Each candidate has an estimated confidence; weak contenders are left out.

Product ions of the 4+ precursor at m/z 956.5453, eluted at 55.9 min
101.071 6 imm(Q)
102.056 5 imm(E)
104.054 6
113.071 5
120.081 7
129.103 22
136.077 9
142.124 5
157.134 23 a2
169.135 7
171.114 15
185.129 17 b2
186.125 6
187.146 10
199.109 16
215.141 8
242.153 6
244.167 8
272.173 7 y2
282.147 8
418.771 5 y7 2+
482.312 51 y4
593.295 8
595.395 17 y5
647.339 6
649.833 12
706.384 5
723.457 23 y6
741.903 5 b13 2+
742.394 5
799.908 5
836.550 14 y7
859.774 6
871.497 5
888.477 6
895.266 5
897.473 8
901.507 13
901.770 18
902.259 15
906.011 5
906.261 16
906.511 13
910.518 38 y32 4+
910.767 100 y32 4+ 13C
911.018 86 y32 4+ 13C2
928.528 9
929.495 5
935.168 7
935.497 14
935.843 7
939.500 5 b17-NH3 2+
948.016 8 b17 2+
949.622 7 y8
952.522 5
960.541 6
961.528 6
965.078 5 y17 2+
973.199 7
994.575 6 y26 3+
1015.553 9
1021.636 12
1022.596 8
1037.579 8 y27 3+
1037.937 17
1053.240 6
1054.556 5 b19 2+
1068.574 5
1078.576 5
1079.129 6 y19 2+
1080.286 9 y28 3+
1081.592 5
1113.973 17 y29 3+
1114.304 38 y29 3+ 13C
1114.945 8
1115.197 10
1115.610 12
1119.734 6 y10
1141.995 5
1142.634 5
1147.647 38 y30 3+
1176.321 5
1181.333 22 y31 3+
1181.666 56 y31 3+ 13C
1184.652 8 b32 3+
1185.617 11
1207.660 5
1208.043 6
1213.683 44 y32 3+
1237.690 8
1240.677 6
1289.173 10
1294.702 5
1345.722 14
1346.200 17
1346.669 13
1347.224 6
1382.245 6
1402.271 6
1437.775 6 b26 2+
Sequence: LAPTTTQEELERLIADLNVRPDIDGILLQLPLPR
Estimated confidence: 99%
Lower-ranked matches: none close
Modified residues: none; Chemical formula: C170H288N46O53; Monoisotopic mass: 3822.1255 Da; Precursor mass error: +7.0 ppm; Intensity explained: 55%; Cleavages seen: 18 of 33; Protein's organism: Nitratidesulfovibrio vulgaris; Stretches of unproven order: L1-A2, E9-L13, I14-A15, D16-L17, N18-V19, R20-D24, G25-I26, P31-L32, P33-R34

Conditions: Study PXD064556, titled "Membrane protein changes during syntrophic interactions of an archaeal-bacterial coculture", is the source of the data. The study covers Nitratidesulfovibrio vulgaris str. Hildenborough and Methanococcus maripaludis S2. Conditions of this sample: material: whole cells; medium: CCMA medium, anaerobic, 37 °C; time: stationary phase. The proteins were cleaved with trypsin. Fragmentation by HCD; spectra measured on Orbitrap Exploris 480.